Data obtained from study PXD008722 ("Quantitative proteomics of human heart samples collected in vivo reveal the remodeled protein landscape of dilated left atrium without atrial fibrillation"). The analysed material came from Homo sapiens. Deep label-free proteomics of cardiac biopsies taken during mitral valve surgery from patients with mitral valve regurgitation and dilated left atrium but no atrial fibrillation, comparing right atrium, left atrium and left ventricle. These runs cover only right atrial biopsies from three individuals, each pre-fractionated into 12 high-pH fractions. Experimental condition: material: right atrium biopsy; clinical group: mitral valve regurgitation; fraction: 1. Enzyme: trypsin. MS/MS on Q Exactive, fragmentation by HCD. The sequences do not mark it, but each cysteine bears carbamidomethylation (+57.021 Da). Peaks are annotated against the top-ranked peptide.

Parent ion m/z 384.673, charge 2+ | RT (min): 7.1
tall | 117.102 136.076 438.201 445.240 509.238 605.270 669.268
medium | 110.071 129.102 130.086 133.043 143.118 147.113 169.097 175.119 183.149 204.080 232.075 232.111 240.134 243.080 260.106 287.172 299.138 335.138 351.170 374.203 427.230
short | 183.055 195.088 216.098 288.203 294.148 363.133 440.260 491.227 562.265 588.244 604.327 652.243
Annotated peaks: 147.113 -> y_1 +K; 294.148 -> y_2 +M[+15.9949]; 351.170 -> y_3 +G; 438.201 -> y_4 +S; 509.238 -> y_5 +A; 669.268 -> y_6 +C; 335.138 -> y_6(2+); 260.106 -> b_2 +VC; 129.102 -> y_1-H2O; 130.086 -> y_1-NH3; 287.172 -> y_3-CH4SO; 374.203 -> y_4-CH4SO; 445.240 -> y_5-CH4SO; 491.227 -> y_5-H2O; 605.270 -> y_6-CH4SO; 652.243 -> y_6-NH3; 232.111 -> a_2; 216.098 -> internal ASG; 363.133 -> internal ASGM[+15.9949]; 133.043 -> Imm-C(cam)
Putative peptide: VCASGM[+15.9949]K [very high, 99%]
Mods: oxidation on M6
Molecular formula: C29H53N9O11S2
Calculated monoisotopic mass: 767.3306 Da
Share of listed intensity explained: 66%
Bonds covered: 6 of 6
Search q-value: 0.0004
Neutral mass: 767.331 Da